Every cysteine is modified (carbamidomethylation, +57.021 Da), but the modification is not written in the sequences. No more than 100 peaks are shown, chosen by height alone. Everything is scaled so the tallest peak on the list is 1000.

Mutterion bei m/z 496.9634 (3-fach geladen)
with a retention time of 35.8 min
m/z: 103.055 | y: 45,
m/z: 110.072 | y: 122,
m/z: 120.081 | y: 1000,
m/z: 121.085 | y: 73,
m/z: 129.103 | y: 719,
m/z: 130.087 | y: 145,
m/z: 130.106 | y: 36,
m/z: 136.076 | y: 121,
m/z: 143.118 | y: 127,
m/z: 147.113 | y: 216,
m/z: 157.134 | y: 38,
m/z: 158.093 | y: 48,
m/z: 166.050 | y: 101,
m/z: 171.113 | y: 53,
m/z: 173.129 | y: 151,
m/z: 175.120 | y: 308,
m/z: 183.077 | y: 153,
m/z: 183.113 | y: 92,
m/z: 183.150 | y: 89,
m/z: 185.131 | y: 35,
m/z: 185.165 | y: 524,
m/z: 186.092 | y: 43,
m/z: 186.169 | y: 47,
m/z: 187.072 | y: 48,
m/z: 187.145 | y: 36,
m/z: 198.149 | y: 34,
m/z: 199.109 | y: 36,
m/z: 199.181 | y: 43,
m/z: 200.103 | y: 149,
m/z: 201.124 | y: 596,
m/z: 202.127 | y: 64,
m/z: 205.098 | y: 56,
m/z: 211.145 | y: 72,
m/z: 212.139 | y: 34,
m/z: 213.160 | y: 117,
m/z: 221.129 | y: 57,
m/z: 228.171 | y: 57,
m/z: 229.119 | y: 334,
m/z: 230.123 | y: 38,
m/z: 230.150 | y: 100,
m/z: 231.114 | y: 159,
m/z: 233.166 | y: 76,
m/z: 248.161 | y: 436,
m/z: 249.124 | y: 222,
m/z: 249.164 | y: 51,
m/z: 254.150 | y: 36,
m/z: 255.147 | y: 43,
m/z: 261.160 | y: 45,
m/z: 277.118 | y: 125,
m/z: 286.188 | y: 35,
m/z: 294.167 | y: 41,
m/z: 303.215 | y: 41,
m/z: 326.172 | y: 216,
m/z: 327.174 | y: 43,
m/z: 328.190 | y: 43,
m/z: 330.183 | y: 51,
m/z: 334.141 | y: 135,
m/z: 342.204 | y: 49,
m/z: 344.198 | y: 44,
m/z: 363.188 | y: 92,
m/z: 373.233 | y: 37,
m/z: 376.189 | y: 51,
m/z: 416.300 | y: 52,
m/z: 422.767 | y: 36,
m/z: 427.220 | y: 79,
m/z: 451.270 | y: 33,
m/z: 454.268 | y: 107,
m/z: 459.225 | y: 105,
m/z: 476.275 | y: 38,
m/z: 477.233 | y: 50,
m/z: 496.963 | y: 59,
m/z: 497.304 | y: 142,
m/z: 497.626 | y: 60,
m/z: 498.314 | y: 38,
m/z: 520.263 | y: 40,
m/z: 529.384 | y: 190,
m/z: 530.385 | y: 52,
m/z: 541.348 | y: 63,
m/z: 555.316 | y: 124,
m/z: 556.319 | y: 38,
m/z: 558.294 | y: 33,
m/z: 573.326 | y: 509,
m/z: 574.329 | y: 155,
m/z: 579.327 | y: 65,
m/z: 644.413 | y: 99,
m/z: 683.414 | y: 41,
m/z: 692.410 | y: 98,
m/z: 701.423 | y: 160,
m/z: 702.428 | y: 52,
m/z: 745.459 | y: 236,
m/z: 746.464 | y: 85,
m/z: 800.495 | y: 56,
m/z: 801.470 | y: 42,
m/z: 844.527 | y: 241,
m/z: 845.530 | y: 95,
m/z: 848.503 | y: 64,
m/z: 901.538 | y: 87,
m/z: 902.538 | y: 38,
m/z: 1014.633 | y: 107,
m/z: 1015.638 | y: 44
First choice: VLDLFTVKPLDTK (confidence 0.99)
Theoretical neutral mass: 1487.8599 Da | Precursor error: +5.7 ppm | Bonds covered: 10 of 12 | Observed mass: 1487.868 Da | Stretches of unproven order: V1-L2, L4-F5
Peak annotations: 147.113: y1; 248.161: y2; 363.188: y3; 476.275: y4; 573.326: y5; 701.423: y6; 800.495: y7; 901.538: y8; 451.270: y8++; 213.160: b2; 328.190: b3; 129.103: y1-H2O; 130.087: y1-NH3; 230.150: y2-H2O; 555.316: y5-H2O; 683.414: y6-H2O; 185.165: a2; 496.963: prec+++; 326.172: internal PLD; 342.204: internal LDL; 376.189: internal DLF; 427.220: internal PLDT; 454.268: internal KPLD; 477.233: internal DLFT; 120.081: imm(F); 121.085: imm(F) isotope; 130.106: y1-H2O isotope; 186.169: a2 isotope; 249.164: y2 isotope; 327.174: internal PLD isotope; 556.319: y5-H2O isotope; 574.329: y5 isotope; 702.428: y6 isotope; 902.538: y8 isotope

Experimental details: The study covers Rattus norvegicus and Cavia porcellus. The sample: run type: fraction series; material: cochlea (whole tissue); health: healthy; extract: SDS-PAGE in-gel trypsin digest; fraction: gel slice 4. Proteins were proteolysed with trypsin. Acquisition details: instrument Q Exactive, fragmentation HCD.